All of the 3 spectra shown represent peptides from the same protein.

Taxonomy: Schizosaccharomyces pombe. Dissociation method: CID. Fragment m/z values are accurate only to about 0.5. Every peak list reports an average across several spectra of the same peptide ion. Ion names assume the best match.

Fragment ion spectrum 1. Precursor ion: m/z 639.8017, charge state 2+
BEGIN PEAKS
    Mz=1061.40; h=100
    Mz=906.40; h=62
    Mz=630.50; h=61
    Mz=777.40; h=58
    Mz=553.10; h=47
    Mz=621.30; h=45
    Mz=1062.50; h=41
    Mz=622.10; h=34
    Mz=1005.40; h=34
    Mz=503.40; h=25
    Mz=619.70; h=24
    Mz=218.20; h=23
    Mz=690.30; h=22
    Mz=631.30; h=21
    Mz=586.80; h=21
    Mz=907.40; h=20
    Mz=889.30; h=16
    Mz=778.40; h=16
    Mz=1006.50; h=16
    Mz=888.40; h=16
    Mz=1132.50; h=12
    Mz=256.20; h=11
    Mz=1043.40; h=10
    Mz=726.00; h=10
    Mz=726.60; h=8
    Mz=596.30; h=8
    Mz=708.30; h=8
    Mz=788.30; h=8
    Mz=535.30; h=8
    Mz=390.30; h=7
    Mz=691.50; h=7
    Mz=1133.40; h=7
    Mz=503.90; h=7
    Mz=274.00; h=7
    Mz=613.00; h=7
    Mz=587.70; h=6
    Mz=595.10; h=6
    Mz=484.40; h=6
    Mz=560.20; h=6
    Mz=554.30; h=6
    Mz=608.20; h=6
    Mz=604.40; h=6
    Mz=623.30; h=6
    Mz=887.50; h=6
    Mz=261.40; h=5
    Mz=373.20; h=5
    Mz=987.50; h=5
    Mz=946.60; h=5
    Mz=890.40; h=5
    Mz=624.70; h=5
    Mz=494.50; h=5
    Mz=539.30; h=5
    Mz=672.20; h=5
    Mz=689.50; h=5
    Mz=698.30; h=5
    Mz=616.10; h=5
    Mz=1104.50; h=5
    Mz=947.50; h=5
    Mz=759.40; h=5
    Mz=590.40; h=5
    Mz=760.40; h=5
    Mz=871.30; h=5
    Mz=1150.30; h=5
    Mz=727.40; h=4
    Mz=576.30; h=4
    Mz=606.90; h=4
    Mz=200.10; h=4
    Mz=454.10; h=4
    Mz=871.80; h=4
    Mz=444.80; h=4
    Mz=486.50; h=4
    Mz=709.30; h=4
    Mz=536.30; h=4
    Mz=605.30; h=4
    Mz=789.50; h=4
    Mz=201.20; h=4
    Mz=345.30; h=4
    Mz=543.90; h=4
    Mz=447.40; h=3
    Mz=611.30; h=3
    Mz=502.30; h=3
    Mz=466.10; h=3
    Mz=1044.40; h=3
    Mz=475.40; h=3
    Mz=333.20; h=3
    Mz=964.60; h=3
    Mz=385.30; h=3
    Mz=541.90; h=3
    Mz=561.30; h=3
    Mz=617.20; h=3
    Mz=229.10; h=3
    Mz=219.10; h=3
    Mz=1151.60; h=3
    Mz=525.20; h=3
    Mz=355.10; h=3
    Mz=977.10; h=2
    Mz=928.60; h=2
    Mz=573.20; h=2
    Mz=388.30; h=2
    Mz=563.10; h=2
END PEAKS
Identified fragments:
ion	m/z
y2+ +AK	218.20
y3+ +D	333.20
y4+ +G	390.30
y5+ +Y	553.10
y6+ +H	690.30
y7+ +S	777.40
y8+ +E	906.40
y9+ +V	1005.40
y9++	503.40
b3+ +SSV	274.00
b5+ +VE	502.30
b8+ +SHY	889.30
b10+ +GD	1061.40
b11+ +A	1132.50
y2-H2O+	200.10
y7-H2O+	759.40
y8-H2O+	888.40
y9-H2O+	987.50
b3-H2O+	256.20
b4-H2O+	355.10
b7-H2O+	708.30
b8-H2O+	871.30
b10-H2O+	1043.40
precursor-H2O++	630.50
b7-H2O+ isotope	709.30
y7+ isotope	778.40
b8+ isotope	890.40
y8+ isotope	907.40
y9+ isotope	1006.50
b10-H2O+ isotope	1044.40
b10+ isotope	1062.50
b11+ isotope	1133.40
Proposed peptide: SSVVESHYGDAK, probability 99%

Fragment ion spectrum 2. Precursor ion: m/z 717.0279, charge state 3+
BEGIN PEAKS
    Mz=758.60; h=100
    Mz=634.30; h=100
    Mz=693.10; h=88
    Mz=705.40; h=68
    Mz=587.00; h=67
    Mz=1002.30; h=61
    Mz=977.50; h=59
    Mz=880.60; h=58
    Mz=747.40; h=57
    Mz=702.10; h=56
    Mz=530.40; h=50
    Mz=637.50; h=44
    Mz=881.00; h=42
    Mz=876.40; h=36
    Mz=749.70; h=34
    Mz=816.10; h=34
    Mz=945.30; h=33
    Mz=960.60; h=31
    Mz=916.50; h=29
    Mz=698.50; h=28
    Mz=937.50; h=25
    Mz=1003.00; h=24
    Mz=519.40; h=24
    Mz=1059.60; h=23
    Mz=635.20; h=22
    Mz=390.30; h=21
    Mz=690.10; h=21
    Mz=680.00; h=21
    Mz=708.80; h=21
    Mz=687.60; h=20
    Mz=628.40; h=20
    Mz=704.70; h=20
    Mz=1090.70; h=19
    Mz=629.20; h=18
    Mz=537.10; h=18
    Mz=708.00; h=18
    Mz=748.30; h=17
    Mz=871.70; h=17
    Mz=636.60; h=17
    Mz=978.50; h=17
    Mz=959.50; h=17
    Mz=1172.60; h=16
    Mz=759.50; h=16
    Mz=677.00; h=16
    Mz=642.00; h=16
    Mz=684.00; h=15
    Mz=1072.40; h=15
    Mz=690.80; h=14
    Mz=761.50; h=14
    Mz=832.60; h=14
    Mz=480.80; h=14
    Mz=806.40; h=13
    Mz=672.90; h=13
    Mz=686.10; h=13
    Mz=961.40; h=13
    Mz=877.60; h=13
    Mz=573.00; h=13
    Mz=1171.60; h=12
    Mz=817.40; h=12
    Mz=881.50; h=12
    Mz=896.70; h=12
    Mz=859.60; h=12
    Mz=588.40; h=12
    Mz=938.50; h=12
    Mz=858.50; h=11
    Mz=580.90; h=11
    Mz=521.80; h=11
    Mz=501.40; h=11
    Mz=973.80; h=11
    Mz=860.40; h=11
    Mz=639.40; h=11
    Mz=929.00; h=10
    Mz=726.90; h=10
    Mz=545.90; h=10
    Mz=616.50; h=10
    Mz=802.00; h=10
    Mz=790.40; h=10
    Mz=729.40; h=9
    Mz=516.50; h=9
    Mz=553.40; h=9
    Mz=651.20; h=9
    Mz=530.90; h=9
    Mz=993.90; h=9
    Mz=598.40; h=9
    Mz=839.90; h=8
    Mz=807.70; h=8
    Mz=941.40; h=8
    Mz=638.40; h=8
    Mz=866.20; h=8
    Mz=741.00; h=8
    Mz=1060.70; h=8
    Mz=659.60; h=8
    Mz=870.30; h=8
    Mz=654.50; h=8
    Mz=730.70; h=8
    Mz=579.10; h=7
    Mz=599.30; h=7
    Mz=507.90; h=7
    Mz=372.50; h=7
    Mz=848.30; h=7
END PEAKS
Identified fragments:
ion	m/z
y3+ +NEK	390.30
y4+ +E	519.40
y5+ +D	634.30
y6+ +L	747.40
y7+ +E	876.40
y8+ +T	977.50
y9++ +L	545.90
y11++ +QV	659.60
b7+	761.50
b9+ +AQ	960.60
b9++	480.80
b10+ +V	1059.60
b10++	530.40
b11++ +L	587.00
b12++ +T	637.50
b13++ +E	702.10
b14++ +L	758.60
b15++ +D	816.10
b16++ +E	880.60
b17++ +N	937.50
b18++ +E	1002.30
y6-H2O+	729.40
y8-H2O+	959.50
b13-H2O++	693.10
b11+ or y10-NH3+	1172.60
y5+ isotope	635.20
y6+ isotope	748.30
y7+ isotope	877.60
b9+ isotope	961.40
y8+ isotope	978.50
b10+ isotope	1060.70
Proposed peptide: KGM(ox)IDSLAQVLTELDENEK, probability 99%

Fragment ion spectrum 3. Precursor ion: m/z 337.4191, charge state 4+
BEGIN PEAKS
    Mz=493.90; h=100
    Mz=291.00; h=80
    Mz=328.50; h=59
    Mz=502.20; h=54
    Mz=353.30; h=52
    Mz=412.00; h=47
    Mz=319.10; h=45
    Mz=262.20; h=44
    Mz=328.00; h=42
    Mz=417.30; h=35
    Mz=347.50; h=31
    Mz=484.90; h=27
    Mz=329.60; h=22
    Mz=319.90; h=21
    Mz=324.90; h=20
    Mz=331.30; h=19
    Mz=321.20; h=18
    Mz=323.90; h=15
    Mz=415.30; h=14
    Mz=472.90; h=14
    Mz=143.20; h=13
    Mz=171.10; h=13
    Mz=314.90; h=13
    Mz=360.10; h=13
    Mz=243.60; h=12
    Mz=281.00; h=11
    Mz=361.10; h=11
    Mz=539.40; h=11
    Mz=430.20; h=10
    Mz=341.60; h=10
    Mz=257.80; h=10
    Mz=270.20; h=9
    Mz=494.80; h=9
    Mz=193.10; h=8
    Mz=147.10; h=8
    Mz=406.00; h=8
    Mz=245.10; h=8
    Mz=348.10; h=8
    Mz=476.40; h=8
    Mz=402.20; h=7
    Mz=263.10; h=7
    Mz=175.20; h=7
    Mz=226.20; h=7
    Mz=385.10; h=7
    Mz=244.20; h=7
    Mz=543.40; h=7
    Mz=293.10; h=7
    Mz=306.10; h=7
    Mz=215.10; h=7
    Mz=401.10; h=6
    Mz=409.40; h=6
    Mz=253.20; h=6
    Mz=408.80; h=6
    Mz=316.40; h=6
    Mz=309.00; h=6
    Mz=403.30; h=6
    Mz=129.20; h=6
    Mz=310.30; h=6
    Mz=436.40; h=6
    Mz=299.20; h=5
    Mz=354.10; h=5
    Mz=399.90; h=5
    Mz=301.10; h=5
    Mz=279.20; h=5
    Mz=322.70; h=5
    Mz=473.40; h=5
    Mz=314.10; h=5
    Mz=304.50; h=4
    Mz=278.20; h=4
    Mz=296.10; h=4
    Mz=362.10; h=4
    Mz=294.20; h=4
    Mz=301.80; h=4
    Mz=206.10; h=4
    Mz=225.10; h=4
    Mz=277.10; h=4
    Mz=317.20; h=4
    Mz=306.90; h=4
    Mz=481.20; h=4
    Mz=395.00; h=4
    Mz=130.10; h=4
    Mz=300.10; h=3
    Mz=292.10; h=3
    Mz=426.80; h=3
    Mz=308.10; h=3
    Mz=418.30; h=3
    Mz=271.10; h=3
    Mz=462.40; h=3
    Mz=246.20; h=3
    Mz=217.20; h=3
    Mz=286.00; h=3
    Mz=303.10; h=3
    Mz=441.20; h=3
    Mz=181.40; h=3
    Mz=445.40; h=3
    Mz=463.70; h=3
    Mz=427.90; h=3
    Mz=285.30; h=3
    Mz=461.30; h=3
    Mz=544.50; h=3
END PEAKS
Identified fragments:
ion	m/z
y1+ +K	147.10
y2+ +D	262.20
y7++	417.30
y9++ +DE	539.40
y10+++ +R	412.00
b2+ +LR	270.20
b3++ +D	193.10
b4++ +E	257.80
b5++ +N	314.90
b8++ +KDD	493.90
b8-H2O++	484.90
y6++ or y9+++	360.10
Proposed peptide: LRDENKDDVDK, probability 99%

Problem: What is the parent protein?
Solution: Acetyl-CoA carboxylase (cut6, P78820).